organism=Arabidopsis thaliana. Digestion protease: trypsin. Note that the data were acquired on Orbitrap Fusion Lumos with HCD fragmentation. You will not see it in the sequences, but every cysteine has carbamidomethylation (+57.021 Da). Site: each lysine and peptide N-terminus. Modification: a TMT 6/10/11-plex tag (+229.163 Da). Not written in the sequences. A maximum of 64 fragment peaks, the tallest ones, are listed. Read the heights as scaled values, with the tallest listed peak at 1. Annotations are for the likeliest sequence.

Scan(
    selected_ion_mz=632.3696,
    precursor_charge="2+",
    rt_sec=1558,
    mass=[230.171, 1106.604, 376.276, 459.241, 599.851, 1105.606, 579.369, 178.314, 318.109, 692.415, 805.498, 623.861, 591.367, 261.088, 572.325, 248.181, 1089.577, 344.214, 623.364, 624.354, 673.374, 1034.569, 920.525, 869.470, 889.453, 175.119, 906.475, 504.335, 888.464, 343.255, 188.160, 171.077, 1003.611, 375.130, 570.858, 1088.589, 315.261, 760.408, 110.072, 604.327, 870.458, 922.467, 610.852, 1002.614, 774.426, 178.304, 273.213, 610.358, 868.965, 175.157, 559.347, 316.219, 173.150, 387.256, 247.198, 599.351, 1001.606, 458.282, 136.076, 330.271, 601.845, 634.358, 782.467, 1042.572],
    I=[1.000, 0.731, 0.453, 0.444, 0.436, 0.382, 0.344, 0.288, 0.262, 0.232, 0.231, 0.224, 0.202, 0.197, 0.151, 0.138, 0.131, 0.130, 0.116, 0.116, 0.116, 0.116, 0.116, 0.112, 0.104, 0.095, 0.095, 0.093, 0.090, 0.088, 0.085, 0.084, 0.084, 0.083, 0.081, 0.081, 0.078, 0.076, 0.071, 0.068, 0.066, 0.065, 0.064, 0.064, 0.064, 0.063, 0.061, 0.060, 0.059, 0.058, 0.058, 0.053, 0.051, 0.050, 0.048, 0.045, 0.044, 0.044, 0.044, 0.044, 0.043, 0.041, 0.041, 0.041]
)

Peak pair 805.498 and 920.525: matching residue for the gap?
Here the gap is 115.027, a match for aspartate (D) with its residue mass of 115.027.

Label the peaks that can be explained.
376.276 [y1]; 504.335 [y2]; 591.367 [y3]; 692.415 [y4]; 805.498 [y5]; 920.525 [y6]; 344.214 [b1]; 459.241 [b2]; 572.325 [b3]; 673.374 [b4]; 760.408 [b5]; 888.464 [b6]; 870.458 [b6-H2O]; 316.219 [a1]; 623.364 [p-H2O++]; 623.861 [p-NH3++]; 230.171 [cleaved tag]

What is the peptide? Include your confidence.
1. NDLTSQK	0.99